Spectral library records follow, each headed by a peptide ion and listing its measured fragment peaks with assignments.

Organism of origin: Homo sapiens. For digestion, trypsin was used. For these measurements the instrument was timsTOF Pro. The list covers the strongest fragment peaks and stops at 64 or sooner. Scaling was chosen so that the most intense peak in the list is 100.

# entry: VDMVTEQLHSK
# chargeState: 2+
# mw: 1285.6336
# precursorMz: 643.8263
|Mass|Int. %|Ion|
|:---|:---|:---|
|203.123|8||
|298.061|5||
|328.140|7||
|346.148|10|b3|
|368.154|5||
|371.205|23|y3|
|395.189|7||
|399.208|6||
|440.691|5||
|448.284|7||
|451.244|5||
|460.188|9||
|471.260|6|y8++|
|484.295|6|y4|
|486.341|5||
|494.273|8||
|503.288|5||
|504.188|8||
|528.187|7||
|529.808|5||
|536.776|16|y9++|
|542.796|7||
|543.199|5||
|546.261|7|b5|
|558.227|7||
|581.303|7||
|595.288|5||
|609.302|6||
|610.300|7||
|612.350|18|y5|
|623.396|9||
|624.410|5||
|626.260|6||
|626.288|5||
|634.336|8||
|635.249|6||
|635.834|5||
|636.301|11||
|655.374|5||
|673.388|33||
|696.331|17||
|697.316|6||
|703.359|9||
|723.377|7|y6-H2O|
|737.412|10||
|741.389|26|y6|
|742.403|18||
|782.029|6||
|801.395|6||
|808.477|11||
|824.425|9|y7-H2O|
|839.413|6||
|842.436|100|y7|
|842.461|6||
|895.514|19||
|923.478|5||
|941.504|43|y8|
|943.502|9||
|954.496|6||
|1006.538|5||
|1072.535|10|y9|
|1073.553|7||
|1169.607|6||
|1187.571|7|y10|
Match confidence: very high